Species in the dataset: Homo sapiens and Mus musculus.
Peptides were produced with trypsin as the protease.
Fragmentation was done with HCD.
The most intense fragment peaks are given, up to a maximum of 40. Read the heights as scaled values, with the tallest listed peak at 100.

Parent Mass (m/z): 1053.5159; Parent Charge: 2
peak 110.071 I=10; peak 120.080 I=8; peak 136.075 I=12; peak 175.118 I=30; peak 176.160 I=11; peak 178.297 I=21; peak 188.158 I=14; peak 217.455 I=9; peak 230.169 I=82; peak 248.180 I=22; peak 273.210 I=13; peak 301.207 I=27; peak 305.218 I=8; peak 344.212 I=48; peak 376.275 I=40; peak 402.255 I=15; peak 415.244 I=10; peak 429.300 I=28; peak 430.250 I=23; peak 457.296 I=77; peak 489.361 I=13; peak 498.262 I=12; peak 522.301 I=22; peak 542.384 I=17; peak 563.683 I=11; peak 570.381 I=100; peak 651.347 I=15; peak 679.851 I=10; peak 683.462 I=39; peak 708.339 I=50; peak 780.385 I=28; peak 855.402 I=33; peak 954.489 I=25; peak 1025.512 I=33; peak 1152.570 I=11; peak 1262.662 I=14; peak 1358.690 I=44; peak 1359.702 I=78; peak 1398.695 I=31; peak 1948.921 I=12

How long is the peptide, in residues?
Number of residues: 16.

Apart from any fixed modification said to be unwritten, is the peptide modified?
Yes. On the peptide: a TMT 6/10/11-plex tag on the N-terminus.

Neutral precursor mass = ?
2105.017 Da, the result of (m/z minus 1.00728) times 2.

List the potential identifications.
[TMT6plex]-AEYDFVAVSDEEISFR
Confidence: near certain

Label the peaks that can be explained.
y1 (175.118), y4 (522.301), y5 (651.347), y6 (780.385), y10 (1152.570), y12 (1398.695), b1 (301.207), b2 (430.250), b4 (708.339), b5 (855.402), b6 (954.489), b7 (1025.512), a1 (273.210), a2 (402.255), immonium F (120.080), immonium Y (136.075), cleaved tag (230.169)

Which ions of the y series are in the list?
y1, y4, y5, y6, y10 and y12.

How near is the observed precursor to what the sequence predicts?
The calculated m/z comes out at 1053.5151, for an error of +0.8 ppm.

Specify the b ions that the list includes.
b1, b2, b4, b5, b6 and b7.

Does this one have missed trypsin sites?
It has none.